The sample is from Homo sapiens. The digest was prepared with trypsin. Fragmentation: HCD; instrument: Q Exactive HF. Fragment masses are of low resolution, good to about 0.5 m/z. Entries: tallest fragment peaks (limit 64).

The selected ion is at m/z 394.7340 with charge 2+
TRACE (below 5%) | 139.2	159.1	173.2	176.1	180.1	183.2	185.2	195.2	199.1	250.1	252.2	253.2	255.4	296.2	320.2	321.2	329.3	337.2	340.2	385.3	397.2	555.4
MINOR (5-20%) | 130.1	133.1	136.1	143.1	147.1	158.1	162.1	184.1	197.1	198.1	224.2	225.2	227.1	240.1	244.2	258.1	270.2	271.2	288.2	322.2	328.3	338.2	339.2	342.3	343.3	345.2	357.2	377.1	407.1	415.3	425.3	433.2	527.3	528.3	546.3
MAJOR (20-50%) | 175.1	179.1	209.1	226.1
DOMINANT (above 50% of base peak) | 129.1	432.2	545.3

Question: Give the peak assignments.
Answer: 158.1 = y1-NH3, 175.1 = y1, 226.1 = b2-H2O, 244.2 = b2, 270.2 = y2-H2O, 288.2 = y2, 339.2 = b3-H2O, 345.2 = y3, 357.2 = b3, 415.3 = y4-NH3, 432.2 = y4, 433.2 = y4 13C, 527.3 = y5-H2O, 545.3 = y5, 546.3 = y5 13C

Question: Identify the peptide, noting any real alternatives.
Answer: DKLSGIR 99%

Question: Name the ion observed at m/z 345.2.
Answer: Peak at m/z 345.2, assigned y3: the last 3 residues (GIR), charge 1+.

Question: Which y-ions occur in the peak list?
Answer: y1, y2, y3, y4 and y5.

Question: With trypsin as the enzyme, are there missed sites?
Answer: 1 missed: after K2.

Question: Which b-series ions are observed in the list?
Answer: b2 and b3.